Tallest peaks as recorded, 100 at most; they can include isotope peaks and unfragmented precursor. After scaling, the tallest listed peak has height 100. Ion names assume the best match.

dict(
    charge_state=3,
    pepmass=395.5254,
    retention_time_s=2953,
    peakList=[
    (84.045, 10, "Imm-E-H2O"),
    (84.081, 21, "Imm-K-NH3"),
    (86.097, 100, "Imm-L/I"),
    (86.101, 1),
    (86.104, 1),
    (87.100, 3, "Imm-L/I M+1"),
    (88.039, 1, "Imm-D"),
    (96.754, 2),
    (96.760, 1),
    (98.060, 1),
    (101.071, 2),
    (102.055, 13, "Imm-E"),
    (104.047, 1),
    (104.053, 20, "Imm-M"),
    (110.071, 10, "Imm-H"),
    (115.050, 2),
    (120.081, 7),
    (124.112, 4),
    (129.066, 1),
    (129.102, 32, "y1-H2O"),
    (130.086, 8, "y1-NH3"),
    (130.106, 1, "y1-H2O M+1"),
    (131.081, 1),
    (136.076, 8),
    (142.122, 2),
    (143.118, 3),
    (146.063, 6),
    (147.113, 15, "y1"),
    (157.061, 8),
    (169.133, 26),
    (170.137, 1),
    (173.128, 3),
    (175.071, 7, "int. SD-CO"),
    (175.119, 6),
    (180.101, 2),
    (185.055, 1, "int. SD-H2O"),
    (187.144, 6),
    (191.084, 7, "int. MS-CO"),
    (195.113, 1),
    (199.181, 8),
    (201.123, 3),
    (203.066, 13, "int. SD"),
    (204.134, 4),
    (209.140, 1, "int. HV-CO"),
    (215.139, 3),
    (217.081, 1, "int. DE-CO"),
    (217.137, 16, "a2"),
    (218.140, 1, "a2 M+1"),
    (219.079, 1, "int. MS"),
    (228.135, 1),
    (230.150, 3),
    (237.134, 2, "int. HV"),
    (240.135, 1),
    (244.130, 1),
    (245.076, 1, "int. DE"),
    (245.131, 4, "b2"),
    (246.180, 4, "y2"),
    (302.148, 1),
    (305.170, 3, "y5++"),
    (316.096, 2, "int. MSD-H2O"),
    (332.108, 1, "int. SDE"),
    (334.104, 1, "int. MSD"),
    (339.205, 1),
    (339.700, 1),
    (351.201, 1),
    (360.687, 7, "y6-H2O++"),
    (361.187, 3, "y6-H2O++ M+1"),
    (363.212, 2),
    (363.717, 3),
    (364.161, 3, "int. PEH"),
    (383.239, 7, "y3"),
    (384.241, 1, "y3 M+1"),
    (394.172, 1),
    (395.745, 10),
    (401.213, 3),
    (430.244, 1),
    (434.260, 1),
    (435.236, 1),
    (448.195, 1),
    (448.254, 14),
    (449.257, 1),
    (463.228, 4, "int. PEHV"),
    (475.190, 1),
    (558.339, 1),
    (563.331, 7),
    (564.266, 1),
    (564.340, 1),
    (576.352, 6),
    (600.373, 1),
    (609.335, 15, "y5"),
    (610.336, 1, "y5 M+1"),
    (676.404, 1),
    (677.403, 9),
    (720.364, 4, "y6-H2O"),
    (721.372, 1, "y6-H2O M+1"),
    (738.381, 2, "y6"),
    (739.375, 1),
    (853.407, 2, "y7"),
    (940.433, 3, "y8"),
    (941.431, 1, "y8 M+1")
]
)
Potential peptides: {"IMSDEPEHVK": 0.99}
Modified residues: none
Elemental formula: C50H81N13O18S
Calculated mass: 1183.5543 Da
Precursor error: +0.0 ppm
Matched intensity: 65%
Backbone bonds with an ion: 7 of 9
Observed mass: 1183.554 Da

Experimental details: Derived from Trichoplax sp. H2. Recorded for this sample: material: whole animals. Protein digestion was performed with trypsin. How were the spectra acquired? On Q Exactive, using HCD.